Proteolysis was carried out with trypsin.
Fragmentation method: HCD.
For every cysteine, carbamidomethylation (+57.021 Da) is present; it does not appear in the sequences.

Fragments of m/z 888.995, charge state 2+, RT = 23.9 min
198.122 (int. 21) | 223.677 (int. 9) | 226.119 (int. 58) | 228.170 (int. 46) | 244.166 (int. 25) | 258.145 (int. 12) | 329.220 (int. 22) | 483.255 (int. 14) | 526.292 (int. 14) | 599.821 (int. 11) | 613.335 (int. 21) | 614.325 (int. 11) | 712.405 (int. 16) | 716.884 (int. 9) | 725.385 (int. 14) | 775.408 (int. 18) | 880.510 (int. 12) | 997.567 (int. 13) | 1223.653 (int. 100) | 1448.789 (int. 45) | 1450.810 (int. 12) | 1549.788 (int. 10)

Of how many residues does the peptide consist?
A total of 17 residues.

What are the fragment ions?
244.166: y2 | 526.292: y5 | 613.335: y6 | 712.405: y7 | 997.567: y10 | 1223.653: y12 | 1448.789: y14 | 775.408: y15(2+) | 228.170: b2 | 329.220: b3 | 198.122: internal PQ-CO | 226.119: internal PQ

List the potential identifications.
VKTPQPETAIVSGPQPK 0.99